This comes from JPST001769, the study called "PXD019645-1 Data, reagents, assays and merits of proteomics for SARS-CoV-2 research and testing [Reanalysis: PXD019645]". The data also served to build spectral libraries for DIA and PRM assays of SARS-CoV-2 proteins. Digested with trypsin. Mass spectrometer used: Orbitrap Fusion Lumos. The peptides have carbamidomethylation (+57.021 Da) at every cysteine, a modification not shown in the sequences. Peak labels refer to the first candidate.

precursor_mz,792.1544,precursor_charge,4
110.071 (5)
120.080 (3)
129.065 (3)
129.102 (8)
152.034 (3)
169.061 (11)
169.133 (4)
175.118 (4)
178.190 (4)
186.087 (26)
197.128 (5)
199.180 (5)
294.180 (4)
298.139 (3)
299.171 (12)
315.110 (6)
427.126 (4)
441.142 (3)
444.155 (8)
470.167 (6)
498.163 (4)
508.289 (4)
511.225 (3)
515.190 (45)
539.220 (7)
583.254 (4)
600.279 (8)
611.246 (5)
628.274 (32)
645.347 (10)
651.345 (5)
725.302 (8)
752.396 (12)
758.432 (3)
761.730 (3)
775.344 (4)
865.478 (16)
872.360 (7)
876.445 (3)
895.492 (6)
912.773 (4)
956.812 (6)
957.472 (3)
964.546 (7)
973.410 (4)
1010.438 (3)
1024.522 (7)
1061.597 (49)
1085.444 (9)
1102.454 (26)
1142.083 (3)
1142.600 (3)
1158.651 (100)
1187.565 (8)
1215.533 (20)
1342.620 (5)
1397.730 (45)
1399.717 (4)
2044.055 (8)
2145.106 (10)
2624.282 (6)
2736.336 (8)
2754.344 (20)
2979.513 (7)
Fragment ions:
1397.730: y11
186.087: b2
2754.344: y22
299.171: b3
169.061: b2-NH3
645.347: y5
2145.106: y17
2736.336: y22-H2O
2044.055: y16
1024.522: y8
895.492: y7
110.071: immonium H
508.289: y4
175.118: y1
758.432: y6
120.080: immonium F
Peptide matches: {"GQLIEDVEHTFEEIKPLYEHLHAYVR": "good"}
Mods: none; Molecular formula: C145H217N37O43; Mass error: -1.5 ppm; Share of listed intensity explained: 27%; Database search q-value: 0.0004; Observed mass: 3164.588 Da; Stretches of unproven order: G1-Q2, E5-H9, F11-K15, P16-Y18, A23-V25